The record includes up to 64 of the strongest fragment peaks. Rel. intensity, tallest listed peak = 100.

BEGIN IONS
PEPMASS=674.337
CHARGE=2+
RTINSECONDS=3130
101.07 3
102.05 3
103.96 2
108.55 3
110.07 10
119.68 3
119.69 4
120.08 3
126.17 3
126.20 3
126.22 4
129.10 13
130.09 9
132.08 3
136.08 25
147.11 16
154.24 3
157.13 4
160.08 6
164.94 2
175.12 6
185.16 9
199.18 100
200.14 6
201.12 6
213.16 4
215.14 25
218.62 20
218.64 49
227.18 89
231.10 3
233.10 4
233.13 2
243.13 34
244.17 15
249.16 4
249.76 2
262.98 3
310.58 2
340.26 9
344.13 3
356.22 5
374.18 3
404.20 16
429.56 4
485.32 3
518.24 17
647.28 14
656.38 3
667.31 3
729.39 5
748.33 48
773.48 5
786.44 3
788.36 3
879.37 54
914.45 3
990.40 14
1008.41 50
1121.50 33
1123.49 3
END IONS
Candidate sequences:
- LLIEMTENC[+57.0215]PK: 99%
Calculated mass: 1346.6574 Da | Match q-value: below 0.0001 | Taxon: Drosophila melanogaster
Explained peaks: 102.05 (Imm-E); 129.10 (y1-H2O); 130.09 (y1-NH3); 147.11 (y1); 199.18 (a2); 215.14 (int(IE-CO)); 227.18 (b2); 231.10 (int(TE)); 233.10 (int(MT)); 243.13 (int(IE)); 244.17 (y2); 340.26 (b3); 356.22 (int(LIE)); 404.20 (y3); 518.24 (y4); 647.28 (y5); 748.33 (y6); 879.37 (y7); 990.40 (y8-H2O); 1008.41 (y8); 1121.50 (y9)

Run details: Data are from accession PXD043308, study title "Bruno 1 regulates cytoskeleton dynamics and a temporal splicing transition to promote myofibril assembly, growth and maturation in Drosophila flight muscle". The sample under study is from Drosophila melanogaster. The study examines how the CELF family RNA-binding protein Bruno 1 (Bru1) controls myofibril assembly, growth and maturation and a developmental splicing transition in Drosophila indirect flight muscle. Whole-proteome label-free mass spectrometry compared control (w1118) and bru1 mutant (bru1M2) flight muscle at 72 h after puparium formation and in 1-day adults, with 4 biological replicates per genotype, alongside mRNA-Seq. Sample conditions: material: flight muscle. Proteins were subjected to digestion with trypsin. The peptide ions were fragmented by HCD; the mass spectrometer was Q Exactive HF.